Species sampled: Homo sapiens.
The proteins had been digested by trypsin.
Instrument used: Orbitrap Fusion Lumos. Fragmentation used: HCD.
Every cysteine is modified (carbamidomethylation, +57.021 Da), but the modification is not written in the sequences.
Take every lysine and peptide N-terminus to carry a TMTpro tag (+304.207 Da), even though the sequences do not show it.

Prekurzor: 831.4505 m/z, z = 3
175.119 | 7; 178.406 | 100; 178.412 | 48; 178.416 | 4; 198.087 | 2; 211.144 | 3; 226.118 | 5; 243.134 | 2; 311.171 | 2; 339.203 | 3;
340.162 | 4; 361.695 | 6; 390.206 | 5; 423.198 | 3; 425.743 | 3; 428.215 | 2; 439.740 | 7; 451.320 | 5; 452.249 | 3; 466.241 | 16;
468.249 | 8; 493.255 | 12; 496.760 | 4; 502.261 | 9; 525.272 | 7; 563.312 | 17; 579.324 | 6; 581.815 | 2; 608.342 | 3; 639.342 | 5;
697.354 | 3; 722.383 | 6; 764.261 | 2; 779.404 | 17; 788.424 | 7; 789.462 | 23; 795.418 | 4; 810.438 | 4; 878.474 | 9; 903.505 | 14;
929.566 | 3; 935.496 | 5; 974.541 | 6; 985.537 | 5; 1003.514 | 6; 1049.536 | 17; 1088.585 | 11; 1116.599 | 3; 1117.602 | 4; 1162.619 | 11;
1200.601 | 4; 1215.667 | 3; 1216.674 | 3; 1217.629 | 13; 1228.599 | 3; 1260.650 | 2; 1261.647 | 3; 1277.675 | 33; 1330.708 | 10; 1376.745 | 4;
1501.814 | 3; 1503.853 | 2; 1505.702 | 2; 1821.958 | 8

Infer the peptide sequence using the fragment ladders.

From precursor m/z 831.4505 and charge 3+, the neutral mass comes to 2491.330 Da.

Series: y; read from: C-terminus; start: water plus a proton (19.018):
y1 175.119: +156.101 = R
y3 466.241: +291.122 = a gap that could be Q + Y
y4 579.324: +113.083 = L/I
y6 789.462: +210.138 = a gap that could be L/I + P
y7 903.505: +114.043 = N
y8 974.541: +71.036 = A
y9 1088.585: +114.044 = N
y10 1217.629: +129.044 = E
y11 1330.708: +113.079 = L/I
Last y ion to MH+: 1161.63 = an unread stretch

b ladder (N-terminus first), start = proton (1.007):
b1 452.249: +451.242 = M(+15.99) with the terminal +304.21
b? 608.342: +156.093 = a gap that could be R, or G + V
b? 722.383: +114.041 = tentatively N, or G + G
b? 779.404: +57.021 = G
b? 878.474: +99.070 = V
b? 935.496: +57.022 = G
b? 1049.536: +114.040 = tentatively N, or G + G
b? 1162.619: +113.083 = L/I

Putting the steps together: M[+15.9949][156.093 Da][114.041 Da]GVG[114.040 Da]LLENAN[210.138 Da]L[291.122 Da]R. This is not a full sequence. L is written for L/I.

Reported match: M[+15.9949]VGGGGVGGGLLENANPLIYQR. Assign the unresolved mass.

Gap 156.093 -> VG (156.090)
Gap 114.041 -> GG (114.043)
Gap 114.040 -> GG (114.043)
Gap 210.138 -> PL (210.137)
Gap 291.122 -> YQ (291.122)
The peptide's calculated mass is 2491.318 Da.

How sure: 99%
Peak identities:
mz,ion
175.119,y1
428.215,internal LENA
452.249,b1
466.241,y3
579.324,y4
608.342,b3
722.383,b5
779.404,b6
789.462,y6
878.474,b7
903.505,y7
935.496,b8
974.541,y8
985.537,b10-CH4SO
1049.536,b10
1088.585,y9
1162.619,b11
1200.601,y10-NH3
1217.629,y10
1330.708,y11